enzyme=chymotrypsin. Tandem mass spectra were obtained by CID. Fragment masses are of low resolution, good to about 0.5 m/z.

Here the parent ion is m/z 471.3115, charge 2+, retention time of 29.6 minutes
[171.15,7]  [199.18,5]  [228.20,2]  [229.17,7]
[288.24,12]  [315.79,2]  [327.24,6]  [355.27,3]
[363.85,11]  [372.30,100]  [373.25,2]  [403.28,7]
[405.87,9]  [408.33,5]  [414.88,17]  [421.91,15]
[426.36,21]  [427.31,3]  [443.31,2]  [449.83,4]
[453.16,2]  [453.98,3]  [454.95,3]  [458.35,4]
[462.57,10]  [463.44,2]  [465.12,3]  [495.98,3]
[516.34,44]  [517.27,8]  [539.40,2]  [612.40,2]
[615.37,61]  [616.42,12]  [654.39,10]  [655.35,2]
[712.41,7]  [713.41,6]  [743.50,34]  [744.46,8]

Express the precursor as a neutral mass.
940.608 Da. Working: subtract the proton mass 1.00728 from the m/z, then multiply by 2.

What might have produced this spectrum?
VVKVIDRL (confidence 99%)

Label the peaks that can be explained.
y(2) = 288.24, y(3) = 403.28, y(4) = 516.34, y(5) = 615.37, y(6) = 743.50, y(6)++ = 372.30, y(7)++ = 421.91, b(2) = 199.18, b(3) = 327.24, b(4) = 426.36, b(5) = 539.40, b(6) = 654.39, b(7)++ = 405.87, b(4)-H2O = 408.33, a(2) = 171.15, precursor-H2O++ = 462.57, b(4) isotope = 427.31, y(4) isotope = 517.27, y(5) isotope = 616.42, b(6) isotope = 655.35, y(6) isotope = 744.46

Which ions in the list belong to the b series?
b2, b3, b4, b5, b6 and b7.